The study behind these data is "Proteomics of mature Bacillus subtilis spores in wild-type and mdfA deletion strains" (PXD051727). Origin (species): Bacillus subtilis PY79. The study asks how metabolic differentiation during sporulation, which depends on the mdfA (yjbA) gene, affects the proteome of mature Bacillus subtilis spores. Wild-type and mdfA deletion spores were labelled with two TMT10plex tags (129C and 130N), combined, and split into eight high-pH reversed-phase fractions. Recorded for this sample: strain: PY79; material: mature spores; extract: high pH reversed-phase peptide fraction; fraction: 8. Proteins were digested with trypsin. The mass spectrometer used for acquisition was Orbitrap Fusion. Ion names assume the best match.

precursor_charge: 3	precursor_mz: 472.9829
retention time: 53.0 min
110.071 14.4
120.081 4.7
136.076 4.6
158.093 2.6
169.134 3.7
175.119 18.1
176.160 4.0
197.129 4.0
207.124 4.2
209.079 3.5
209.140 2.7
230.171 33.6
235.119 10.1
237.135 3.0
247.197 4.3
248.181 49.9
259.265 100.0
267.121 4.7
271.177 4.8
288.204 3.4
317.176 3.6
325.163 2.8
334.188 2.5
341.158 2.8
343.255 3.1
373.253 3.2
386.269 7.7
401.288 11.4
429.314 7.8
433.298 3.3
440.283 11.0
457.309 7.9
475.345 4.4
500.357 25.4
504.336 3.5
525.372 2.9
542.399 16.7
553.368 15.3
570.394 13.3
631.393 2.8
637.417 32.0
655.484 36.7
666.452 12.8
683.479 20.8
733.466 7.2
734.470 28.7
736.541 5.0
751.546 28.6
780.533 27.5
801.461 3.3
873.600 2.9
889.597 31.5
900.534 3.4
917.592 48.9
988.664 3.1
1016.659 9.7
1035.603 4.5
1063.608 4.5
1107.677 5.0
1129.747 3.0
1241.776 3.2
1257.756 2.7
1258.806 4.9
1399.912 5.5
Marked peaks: 175.119 = y1 +R | 288.204 = y2 +L | 401.288 = y3 +L | 500.357 = y4 +V | 637.417 = y5 +H | 734.470 = y6 +P | 386.269 = b1 +(tmt)-R | 457.309 = b2 +A | 570.394 = b3 +L | 683.479 = b4 +L | 780.533 = b5 +P | 917.592 = b6 +H | 1016.659 = b7 +V | 1129.747 = b8 +L | 158.093 = y1-NH3 | 271.177 = y2-NH3 | 440.283 = b2-NH3 | 553.368 = b3-NH3 | 666.452 = b4-NH3 | 429.314 = a2 | 542.399 = a3 | 655.484 = a4 | 889.597 = a6 | 988.664 = a7 | 207.124 = internal PH-CO | 209.140 = internal HV-CO | 235.119 = internal PH | 237.135 = internal HV | 334.188 = internal PHV | 110.071 = immonium H | 230.171 = tag ion
Top hit: (tmt)-RALLPHVLLR (0.99)
Molecular formula: C63[13C]4H118N19[15N]O13; Theoretical neutral mass: 1415.9292 Da; Intensity explained: 61%; Protein match: Probable inactive metalloprotease YmfF (ymfF, O31764); Organism: Bacillus subtilis; Observed mass: 1415.927 Da; Residues the ladder does not order: none